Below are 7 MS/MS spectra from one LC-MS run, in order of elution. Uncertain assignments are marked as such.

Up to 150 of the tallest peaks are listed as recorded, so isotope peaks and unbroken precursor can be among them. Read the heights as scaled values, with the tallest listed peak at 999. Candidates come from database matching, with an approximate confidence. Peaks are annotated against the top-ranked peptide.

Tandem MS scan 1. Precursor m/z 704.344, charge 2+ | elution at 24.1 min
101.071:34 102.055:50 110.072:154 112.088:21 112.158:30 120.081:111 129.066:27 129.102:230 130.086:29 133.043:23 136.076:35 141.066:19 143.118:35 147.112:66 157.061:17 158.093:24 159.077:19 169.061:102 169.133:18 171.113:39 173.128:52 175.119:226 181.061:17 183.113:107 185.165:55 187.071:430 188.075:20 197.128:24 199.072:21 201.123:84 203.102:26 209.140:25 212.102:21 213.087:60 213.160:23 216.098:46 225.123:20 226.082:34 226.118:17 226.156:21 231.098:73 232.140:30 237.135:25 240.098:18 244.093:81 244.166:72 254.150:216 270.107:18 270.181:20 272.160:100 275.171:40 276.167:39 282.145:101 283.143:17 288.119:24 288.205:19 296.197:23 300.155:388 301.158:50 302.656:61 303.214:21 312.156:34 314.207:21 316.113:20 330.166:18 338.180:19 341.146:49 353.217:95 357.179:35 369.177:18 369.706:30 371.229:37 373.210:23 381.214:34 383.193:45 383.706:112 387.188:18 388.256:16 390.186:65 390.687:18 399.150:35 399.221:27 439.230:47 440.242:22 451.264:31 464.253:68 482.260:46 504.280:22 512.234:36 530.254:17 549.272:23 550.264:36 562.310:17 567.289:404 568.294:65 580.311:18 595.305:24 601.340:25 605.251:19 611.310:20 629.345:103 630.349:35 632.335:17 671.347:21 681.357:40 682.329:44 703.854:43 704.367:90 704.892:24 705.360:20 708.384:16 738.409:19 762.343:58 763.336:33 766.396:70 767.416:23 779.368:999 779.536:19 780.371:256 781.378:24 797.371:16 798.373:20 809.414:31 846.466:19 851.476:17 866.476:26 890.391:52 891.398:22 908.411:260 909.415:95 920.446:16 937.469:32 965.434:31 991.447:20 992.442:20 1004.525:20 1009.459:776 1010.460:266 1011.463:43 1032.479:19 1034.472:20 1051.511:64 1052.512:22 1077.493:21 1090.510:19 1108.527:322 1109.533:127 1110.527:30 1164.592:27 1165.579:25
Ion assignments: 175.12 (y1) | 276.17 (y2) | 439.23 (y3) | 567.29 (y4) | 779.37 (y6) | 390.19 (y6^2) | 908.41 (y7) | 1009.46 (y8) | 1108.53 (y9) | 611.31 (y10^2) | 187.07 (b2) | 300.16 (b3) | 399.22 (b4) | 158.09 (y1-NH3) | 549.27 (y4-H2O) | 550.26 (y4-NH3) | 762.34 (y6-NH3) | 991.45 (y8-H2O) | 1090.51 (y9-H2O) | 169.06 (b2-H2O) | 282.15 (b3-H2O) | 381.21 (b4-H2O) | 482.26 (b5-H2O) | 102.06 (a1) | 159.08 (a2) | 272.16 (a3) | 371.23 (a4) | 143.12 (internal-GI-CO) | 171.11 (internal-GI) | 173.13 (internal-VT-CO) | 183.11 (internal-VT-H2O) | 185.17 (internal-IV-CO) | 201.12 (internal-VT) | 203.10 (internal-TE-CO) | 213.09 (internal-PD) | 213.16 (internal-IV) | 216.10 (internal-DQ-CO) | 231.10 (internal-TE) | 244.09 (internal-DQ) | 270.18 (internal-GIV) | 296.20 (internal-IVT-H2O) | 312.16 (internal-VTE-H2O) | 314.21 (internal-IVT) | 330.17 (internal-VTE) | 341.15 (internal-PDQ) | 101.07 (imm. Q) | 112.09 (imm. R-NH3) | 136.08 (imm. Y) | 188.08 (b2 M+1) | 301.16 (b3 M+1) | 390.69 (y6^2 M+1) | 568.29 (y4 M+1) | 780.37 (y6 M+1) | 781.38 (y6 M+2) | 909.42 (y7 M+1) | 992.44 (y8-H2O M+1) | 1010.46 (y8 M+1) | 1011.46 (y8 M+2) | 1109.53 (y9 M+1) | 1110.53 (y9 M+2)
Top hit: EGIVTEPDQYTR, secure
PTMs: none
Formula: C60H94N16O23
Matched intensity: 66%
From protein: Heat shock protein 75 kDa mitochondrial (EmuJ_000866600, A0A068Y8E6)

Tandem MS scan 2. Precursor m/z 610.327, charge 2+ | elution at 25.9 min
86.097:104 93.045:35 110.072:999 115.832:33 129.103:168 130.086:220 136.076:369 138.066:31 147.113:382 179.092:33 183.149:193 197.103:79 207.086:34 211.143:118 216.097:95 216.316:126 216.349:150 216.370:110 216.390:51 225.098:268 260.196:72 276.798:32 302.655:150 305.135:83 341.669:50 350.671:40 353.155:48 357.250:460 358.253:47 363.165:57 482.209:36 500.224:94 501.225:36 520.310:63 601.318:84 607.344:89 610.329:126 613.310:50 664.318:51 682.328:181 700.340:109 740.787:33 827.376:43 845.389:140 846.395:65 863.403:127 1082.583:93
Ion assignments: no assignments
Top hit: unassigned

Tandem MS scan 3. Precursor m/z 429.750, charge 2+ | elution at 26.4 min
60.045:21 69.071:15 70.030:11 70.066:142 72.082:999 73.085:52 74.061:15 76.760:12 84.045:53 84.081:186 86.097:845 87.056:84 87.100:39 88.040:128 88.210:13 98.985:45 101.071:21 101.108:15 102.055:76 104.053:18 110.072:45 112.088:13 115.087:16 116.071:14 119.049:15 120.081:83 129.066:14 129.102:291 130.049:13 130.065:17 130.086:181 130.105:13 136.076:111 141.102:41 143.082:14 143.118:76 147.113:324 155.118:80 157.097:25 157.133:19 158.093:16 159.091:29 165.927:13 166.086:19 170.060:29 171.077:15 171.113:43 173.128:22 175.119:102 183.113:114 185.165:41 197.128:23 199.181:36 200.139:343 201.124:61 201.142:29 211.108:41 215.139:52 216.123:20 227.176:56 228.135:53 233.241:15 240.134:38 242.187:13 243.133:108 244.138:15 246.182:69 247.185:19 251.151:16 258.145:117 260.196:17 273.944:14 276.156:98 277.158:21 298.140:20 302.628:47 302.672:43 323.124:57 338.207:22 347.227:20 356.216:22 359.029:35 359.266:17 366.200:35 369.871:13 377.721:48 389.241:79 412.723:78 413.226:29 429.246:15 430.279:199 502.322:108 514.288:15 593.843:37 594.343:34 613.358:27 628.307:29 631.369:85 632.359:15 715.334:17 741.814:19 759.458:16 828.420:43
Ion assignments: 147.11 (y1) | 276.16 (y2) | 389.24 (y3) | 502.32 (y4) | 631.37 (y5) | 228.14 (b2) | 129.10 (y1-H2O) | 130.09 (y1-NH3) | 258.15 (y2-H2O) | 613.36 (y5-H2O) | 211.11 (b2-NH3) | 87.06 (a1) | 200.14 (a2) | 338.21 (internal-LEL-H2O) | 356.22 (internal-LEL) | 84.05 (imm. E-H2O) | 84.08 (imm. K-NH3) | 86.10 (imm. L/I) | 101.11 (imm. K) | 102.06 (imm. E) | 87.10 (imm. L/I M+1) | 201.14 (a2 M+1) | 277.16 (y2 M+1)
Top hit: NLELLEK, probable
PTMs: none
Formula: C38H67N9O13
Matched intensity: 44%
From protein: Stress-induced-phosphoprotein 1 (EmuJ_000264900, A0A087W2F4)

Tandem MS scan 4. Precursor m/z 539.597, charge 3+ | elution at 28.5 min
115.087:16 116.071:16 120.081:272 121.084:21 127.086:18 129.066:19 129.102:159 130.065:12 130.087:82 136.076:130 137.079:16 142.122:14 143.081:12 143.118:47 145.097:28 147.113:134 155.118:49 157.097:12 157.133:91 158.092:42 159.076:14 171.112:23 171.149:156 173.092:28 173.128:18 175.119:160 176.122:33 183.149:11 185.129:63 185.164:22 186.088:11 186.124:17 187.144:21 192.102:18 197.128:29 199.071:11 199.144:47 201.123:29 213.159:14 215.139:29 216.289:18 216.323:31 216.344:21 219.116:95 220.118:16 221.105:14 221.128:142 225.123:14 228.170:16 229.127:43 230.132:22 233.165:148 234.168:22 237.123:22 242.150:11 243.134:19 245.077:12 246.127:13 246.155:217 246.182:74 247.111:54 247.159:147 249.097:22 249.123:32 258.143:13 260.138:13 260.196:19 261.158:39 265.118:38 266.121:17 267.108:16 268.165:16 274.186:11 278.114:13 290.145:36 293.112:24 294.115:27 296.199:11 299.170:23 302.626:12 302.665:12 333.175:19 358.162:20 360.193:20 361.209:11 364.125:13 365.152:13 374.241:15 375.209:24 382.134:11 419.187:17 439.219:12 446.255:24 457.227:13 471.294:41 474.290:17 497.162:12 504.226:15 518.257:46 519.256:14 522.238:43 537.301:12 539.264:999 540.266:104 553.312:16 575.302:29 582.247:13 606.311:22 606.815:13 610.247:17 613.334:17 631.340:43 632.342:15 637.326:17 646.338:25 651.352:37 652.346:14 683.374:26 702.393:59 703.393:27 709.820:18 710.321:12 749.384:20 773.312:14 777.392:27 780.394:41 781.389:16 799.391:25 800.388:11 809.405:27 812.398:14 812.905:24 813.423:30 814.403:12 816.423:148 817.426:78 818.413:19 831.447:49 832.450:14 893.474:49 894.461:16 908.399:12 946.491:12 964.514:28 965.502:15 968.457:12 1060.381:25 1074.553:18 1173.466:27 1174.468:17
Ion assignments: 147.11 (y1) | 246.18 (y2) | 361.21 (y3) | 646.34 (y6) | 809.41 (y7) | 709.82 (y12^2) | 199.14 (b2) | 129.10 (y1-H2O) | 130.09 (y1-NH3) | 228.17 (y2-H2O) | 522.24 (y9-H2O^2) | 171.15 (a2) | 136.08 (imm. Y) | 137.08 (imm. Y M+1) | 710.32 (y12^2 M+1)
Top hit: VVLDEDHYGLDDVK, favoured
Probable second peptide in the scan: LALENYNLK, 2+, precursor 539.30. Ions: 185.13 (b2) | 260.20 (y2) | 374.24 (y3) | 537.30 (y4) | 893.47 (y7) | 964.51 (y8)

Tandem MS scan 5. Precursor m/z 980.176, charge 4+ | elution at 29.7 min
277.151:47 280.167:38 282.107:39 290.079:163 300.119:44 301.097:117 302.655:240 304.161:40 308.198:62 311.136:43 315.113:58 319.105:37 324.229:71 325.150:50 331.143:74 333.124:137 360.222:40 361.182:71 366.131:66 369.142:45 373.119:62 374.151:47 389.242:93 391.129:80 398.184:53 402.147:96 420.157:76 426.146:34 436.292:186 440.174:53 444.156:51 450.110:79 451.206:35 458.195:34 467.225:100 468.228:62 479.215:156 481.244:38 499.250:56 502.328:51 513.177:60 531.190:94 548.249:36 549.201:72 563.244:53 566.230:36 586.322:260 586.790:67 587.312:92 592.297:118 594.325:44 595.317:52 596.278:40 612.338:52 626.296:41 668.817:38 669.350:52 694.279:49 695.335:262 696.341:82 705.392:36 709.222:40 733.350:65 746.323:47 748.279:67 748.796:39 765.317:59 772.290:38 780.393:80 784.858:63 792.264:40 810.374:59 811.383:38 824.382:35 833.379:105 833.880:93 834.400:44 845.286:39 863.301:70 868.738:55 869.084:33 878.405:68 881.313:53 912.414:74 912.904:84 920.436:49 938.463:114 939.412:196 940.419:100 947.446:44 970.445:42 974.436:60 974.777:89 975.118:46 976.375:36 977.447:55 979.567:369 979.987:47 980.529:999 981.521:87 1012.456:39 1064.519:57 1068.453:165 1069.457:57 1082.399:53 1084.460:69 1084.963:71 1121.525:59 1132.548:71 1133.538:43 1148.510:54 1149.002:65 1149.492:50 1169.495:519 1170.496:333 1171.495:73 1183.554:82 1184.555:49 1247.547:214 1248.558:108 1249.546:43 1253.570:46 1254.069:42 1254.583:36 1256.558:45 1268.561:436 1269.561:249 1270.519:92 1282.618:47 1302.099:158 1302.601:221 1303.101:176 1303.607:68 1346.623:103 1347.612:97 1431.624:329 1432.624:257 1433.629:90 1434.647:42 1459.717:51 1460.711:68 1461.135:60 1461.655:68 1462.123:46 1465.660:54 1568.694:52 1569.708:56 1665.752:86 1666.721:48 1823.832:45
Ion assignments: no assignments
Top hit: no peptide assigned

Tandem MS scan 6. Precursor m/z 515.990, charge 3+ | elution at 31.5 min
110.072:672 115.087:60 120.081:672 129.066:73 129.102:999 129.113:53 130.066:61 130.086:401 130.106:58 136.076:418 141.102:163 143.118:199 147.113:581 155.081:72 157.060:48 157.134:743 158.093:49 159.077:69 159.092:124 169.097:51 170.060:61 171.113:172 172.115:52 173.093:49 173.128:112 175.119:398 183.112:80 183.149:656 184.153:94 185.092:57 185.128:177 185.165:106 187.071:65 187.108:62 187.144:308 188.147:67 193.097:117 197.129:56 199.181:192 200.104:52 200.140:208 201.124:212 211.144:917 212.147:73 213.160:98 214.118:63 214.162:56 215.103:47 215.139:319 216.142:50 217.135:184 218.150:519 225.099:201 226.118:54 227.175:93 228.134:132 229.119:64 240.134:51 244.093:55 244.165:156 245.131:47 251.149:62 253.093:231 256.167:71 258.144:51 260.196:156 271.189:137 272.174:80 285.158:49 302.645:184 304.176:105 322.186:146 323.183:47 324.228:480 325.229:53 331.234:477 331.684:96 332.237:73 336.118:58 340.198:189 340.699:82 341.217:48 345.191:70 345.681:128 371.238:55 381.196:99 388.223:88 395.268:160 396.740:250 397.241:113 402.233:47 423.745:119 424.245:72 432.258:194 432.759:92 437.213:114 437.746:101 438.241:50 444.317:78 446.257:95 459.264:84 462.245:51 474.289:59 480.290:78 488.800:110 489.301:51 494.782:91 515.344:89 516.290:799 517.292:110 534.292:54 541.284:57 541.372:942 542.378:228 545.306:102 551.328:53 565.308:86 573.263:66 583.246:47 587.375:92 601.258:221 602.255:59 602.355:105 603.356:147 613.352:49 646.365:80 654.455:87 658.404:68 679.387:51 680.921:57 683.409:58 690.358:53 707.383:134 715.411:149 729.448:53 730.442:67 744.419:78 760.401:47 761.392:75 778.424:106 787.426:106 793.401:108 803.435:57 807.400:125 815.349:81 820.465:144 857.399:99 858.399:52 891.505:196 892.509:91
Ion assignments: no assignments
Top hit: unknown

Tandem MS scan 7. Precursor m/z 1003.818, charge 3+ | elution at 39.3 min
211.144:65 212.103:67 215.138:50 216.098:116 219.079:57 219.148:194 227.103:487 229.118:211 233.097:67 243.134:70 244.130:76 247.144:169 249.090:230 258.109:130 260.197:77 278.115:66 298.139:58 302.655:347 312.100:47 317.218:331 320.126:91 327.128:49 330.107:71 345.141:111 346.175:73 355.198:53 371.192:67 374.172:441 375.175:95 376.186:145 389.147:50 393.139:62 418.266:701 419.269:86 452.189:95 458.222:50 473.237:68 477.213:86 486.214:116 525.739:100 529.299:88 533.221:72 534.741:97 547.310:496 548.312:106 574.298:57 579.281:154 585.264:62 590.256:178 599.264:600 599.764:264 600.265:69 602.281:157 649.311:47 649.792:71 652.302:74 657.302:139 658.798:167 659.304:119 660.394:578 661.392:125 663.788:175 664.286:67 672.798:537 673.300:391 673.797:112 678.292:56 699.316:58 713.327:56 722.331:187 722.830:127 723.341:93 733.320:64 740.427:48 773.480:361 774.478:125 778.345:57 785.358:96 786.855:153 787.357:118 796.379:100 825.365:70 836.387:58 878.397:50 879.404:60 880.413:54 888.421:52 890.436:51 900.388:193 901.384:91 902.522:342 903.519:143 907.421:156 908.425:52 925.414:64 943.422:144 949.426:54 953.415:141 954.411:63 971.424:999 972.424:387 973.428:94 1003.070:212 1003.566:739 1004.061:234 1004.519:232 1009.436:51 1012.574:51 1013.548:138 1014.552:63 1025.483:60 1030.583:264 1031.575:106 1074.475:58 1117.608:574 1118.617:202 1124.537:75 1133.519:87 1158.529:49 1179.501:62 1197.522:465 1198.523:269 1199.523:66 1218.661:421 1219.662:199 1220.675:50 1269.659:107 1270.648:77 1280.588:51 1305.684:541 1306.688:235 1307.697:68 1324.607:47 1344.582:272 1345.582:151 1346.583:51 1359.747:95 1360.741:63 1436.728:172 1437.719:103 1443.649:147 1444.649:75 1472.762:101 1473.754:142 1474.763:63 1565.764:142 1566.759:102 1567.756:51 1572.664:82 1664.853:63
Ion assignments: no assignments
Top hit: no peptide assigned

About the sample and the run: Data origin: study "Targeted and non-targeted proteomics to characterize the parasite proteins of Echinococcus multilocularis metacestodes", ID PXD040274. The sample originates from Echinococcus multilocularis. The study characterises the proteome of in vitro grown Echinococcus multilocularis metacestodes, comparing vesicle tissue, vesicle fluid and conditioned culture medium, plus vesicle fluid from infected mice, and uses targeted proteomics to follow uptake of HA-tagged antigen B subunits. Experimental condition: material: metacestode vesicle tissue; method: nanoLC C18, Q Exactive, data-dependent label-free. The proteins were cleaved with trypsin. The spectra were recorded with HCD fragmentation.